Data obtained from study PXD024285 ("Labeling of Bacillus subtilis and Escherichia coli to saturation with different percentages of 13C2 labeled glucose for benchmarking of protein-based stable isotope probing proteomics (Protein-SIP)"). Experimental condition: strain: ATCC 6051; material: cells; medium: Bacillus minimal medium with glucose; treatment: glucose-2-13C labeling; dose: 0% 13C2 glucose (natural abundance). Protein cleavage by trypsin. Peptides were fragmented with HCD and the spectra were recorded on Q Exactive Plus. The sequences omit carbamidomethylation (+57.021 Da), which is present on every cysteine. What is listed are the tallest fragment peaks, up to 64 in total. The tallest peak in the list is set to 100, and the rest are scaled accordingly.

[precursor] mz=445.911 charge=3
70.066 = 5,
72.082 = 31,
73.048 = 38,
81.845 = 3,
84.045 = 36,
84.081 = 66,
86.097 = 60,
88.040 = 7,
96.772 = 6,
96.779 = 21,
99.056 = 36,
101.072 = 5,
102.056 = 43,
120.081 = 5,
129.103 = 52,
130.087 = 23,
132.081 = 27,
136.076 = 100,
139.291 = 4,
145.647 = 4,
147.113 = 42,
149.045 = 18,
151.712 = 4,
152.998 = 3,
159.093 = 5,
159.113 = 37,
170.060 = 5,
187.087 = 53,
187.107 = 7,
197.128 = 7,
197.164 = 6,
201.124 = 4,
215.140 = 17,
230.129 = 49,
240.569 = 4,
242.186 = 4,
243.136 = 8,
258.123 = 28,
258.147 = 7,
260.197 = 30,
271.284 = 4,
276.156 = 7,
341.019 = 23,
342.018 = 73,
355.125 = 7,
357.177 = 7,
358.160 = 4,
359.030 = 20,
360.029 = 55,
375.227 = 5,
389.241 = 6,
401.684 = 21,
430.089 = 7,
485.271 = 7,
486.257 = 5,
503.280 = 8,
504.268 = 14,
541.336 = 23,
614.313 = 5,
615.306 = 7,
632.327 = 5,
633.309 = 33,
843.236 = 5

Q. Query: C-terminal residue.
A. Lysine, written K.

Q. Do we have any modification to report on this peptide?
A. No, none to report.

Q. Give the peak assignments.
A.
imm Y	136.076
imm K-NH3	84.081
imm L/I	86.097
y1-H2O	129.103
imm E	102.056
y1	147.113
imm E-H2O	84.045
y2	260.197
y1-NH3	130.087
b5	541.336
y4-H2O²⁺	243.136
y4	503.280
int QDL	357.177
imm D	88.040
y4-H2O	485.271
y5-NH3	615.306
y3	375.227
imm Q	101.072
y5	632.327
y5-H2O	614.313
y4-NH3	486.257
b2	242.186

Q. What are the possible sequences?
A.
1. KIIADYEQDLK 99%